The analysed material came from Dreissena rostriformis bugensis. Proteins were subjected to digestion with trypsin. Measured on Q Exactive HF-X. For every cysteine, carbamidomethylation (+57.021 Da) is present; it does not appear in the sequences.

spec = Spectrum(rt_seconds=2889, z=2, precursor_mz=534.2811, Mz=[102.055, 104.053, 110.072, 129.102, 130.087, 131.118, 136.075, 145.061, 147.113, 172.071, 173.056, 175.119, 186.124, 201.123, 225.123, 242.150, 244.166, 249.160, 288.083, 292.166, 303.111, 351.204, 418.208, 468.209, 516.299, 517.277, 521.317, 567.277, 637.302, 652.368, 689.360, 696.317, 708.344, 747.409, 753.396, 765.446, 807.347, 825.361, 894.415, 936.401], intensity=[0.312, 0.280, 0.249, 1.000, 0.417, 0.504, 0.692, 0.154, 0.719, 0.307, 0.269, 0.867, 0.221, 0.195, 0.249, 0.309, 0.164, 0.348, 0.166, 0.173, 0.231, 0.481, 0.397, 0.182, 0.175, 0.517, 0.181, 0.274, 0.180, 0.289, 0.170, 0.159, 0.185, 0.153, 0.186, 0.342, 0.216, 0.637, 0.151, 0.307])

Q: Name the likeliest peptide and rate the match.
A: NGMIDVYKK
P(correct): 98%

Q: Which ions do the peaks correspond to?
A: y1-H2O at 129.102, y1 at 147.113, imm. Y at 136.075, y1-NH3 at 130.087, y6 at 765.446, b2 at 172.071, y5 at 652.368, imm. M at 104.053, b3 at 303.111